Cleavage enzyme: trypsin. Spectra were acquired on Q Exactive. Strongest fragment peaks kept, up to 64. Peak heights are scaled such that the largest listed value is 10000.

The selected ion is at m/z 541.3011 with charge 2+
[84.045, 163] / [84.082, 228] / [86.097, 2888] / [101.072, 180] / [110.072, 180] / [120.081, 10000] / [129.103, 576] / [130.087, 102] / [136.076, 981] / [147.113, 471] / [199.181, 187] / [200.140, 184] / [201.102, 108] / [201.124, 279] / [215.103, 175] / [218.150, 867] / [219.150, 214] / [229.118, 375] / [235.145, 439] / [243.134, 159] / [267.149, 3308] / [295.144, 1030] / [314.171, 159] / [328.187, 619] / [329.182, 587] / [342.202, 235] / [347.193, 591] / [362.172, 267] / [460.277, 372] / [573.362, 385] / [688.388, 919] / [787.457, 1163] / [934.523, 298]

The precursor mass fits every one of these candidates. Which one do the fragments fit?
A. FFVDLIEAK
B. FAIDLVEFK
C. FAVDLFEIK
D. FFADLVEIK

A - FFVDLIEAK. Matches among the b and y ions: 9 for A, 2 for B, 2 for C and 4 for D.

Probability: 99%
Fragment matches:
F immonium: 120.08
a2: 267.15
L/I immonium: 86.10
y7: 787.46
b2: 295.14
y6: 688.39
y2: 218.15
internal VDL: 328.19
y3: 347.19
y3-H2O: 329.18
y1-H2O: 129.10
y1: 147.11
y5: 573.36
internal DL: 229.12
y4: 460.28
y8: 934.52
y2-NH3: 201.12
internal FVD: 362.17
internal DLI: 342.20
K-NH3 immonium: 84.08
y2-H2O: 200.14
internal VD: 215.10
E-H2O immonium: 84.05
internal IEA: 314.17
internal IE: 243.13
y1-NH3: 130.09